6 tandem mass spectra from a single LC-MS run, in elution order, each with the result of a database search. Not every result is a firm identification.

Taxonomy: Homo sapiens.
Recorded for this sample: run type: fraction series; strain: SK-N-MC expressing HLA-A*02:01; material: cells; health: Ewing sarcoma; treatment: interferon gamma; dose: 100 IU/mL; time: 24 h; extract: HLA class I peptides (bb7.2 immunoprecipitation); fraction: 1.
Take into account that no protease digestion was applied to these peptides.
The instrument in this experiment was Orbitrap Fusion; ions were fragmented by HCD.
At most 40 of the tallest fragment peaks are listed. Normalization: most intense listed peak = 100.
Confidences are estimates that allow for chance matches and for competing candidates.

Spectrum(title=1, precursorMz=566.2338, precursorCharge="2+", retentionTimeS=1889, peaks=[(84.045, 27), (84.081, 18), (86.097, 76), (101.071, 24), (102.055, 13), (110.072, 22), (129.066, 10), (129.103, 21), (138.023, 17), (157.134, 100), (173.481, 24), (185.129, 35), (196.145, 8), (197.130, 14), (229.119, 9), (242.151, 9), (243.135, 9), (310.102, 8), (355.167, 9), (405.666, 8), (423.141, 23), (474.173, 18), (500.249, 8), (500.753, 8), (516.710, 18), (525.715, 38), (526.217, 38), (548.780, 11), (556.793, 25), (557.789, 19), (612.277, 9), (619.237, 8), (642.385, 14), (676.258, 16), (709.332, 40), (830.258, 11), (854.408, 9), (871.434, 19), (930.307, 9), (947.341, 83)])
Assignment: unknown

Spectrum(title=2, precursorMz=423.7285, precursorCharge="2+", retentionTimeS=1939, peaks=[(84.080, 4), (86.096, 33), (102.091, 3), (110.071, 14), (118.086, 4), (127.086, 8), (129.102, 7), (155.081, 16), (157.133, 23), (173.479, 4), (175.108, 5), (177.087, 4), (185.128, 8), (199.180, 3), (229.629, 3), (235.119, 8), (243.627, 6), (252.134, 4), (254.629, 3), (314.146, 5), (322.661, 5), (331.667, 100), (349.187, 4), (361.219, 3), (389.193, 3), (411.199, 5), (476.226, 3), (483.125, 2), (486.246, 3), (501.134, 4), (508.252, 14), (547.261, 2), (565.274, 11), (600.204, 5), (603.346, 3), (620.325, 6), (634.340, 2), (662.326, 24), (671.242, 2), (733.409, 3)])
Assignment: ALPGPPHSA, probability 98%
Explained intensity: 80%
Peaks accounted for:
mz,ion
86.096,imm L/I
110.071,imm H
127.086,int. PG-CO
155.081,int. PG
157.133,a2
177.087,y2
185.128,b2
235.119,int. PH
252.134,int. PGP
254.629,y5++
314.146,y3
322.661,y7-H2O++
331.667,y7++
349.187,int. PGPP
389.193,int. GPPH
411.199,y4
486.246,int. PGPPH
508.252,y5
547.261,y6-H2O
565.274,y6
662.326,y7

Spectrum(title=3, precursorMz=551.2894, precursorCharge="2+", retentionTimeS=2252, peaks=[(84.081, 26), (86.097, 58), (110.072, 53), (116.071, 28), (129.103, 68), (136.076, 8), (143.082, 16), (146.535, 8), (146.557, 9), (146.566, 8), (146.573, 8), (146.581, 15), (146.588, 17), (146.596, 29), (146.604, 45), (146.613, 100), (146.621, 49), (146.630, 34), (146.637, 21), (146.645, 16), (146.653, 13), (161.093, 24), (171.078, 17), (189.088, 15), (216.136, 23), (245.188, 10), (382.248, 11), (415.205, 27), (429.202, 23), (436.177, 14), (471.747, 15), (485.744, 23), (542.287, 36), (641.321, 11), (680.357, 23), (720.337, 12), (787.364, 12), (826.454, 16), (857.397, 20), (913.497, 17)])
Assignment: no confident match

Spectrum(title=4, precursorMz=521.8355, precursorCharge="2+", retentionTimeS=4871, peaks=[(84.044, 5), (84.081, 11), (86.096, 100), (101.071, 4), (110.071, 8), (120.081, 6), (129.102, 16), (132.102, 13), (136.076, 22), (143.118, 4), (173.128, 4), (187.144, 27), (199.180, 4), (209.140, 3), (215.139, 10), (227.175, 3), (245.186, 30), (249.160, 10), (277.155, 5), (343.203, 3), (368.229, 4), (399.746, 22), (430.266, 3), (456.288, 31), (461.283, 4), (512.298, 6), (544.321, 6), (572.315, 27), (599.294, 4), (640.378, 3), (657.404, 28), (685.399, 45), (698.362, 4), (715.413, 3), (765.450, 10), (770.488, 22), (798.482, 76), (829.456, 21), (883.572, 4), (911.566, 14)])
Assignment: unassigned

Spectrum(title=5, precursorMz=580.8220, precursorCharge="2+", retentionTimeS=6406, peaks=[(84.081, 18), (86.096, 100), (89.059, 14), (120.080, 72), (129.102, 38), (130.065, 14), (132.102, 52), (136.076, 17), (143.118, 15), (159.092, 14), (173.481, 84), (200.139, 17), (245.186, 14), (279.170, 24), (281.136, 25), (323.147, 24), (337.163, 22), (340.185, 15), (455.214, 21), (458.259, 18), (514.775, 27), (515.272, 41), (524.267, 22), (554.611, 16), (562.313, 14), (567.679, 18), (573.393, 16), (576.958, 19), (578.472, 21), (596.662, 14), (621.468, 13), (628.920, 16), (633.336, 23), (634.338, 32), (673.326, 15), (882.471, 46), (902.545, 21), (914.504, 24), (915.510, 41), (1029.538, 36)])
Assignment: KLPELDWFL, probability 35%
Peaks accounted for:
mz,ion
84.081,imm K-NH3
86.096,imm L/I
120.080,imm F
132.102,y1
159.092,imm W
279.170,y2
340.185,b6-NH3++
455.214,int. PELD
515.272,b8++
882.471,b7
1029.538,b8

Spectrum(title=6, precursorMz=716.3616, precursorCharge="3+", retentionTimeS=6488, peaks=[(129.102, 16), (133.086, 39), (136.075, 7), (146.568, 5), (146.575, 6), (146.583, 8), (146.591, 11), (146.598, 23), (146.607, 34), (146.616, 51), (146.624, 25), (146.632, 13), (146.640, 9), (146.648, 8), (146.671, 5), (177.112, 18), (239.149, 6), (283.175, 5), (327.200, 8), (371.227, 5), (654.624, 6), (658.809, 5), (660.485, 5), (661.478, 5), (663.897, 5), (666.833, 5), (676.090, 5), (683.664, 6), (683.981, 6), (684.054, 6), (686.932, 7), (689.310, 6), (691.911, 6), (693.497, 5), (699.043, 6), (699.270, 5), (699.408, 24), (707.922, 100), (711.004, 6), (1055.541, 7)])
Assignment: no confident match